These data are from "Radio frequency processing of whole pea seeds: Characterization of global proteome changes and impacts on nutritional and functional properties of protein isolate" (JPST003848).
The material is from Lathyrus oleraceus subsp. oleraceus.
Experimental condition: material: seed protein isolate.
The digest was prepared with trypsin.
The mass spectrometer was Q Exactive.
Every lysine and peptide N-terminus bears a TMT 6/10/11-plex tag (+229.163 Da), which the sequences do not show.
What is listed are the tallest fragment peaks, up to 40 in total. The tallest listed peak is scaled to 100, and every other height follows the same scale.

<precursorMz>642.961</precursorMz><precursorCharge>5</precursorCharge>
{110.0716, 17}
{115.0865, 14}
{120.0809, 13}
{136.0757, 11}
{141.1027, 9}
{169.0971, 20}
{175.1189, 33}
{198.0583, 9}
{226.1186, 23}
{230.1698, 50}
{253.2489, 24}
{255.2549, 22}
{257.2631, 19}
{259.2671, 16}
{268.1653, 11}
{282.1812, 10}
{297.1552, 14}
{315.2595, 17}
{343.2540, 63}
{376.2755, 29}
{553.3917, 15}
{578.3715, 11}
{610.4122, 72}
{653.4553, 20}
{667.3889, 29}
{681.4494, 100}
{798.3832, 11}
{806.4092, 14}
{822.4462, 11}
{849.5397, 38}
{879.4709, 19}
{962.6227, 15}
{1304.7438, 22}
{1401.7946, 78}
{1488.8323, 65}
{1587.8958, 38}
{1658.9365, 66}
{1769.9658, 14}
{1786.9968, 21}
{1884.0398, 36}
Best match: LPLGAPALMM[+15.9949]SPQAVSPGLVRPDLLHER [50%]; alternatively LPLGAPALM[+15.9949]MSPQAVSPGLVRPDLLHER [45%]
The fragments leave the site open.
Protein match: Oil body-associated protein 2A (KIW84_015179, A0A9D5BQ22) | Neutral mass: 3209.769 Da
Peak identities for the leading candidate: immonium H at 110.0716 | internal AP-CO at 141.1027 | internal AP at 169.0971 | y1 at 175.1189 | internal PQ at 226.1186 | tag ion at 230.1698 | internal PLG at 268.1653 | internal PAL at 282.1812 | internal PQA at 297.1552 | a1 at 315.2595 | b1 at 343.2540 | b3 at 553.3917 | b4 at 610.4122 | a5 at 653.4553 | y5 at 667.3889 | b5 at 681.4494 | b7 at 849.5397 | y7 at 879.4709 | b8 at 962.6227 | y11 at 1304.7438 | y12 at 1401.7946 | y13 at 1488.8323 | y14 at 1587.8958 | y15 at 1658.9365 | y16-NH3 at 1769.9658 | y16 at 1786.9968 | y17 at 1884.0398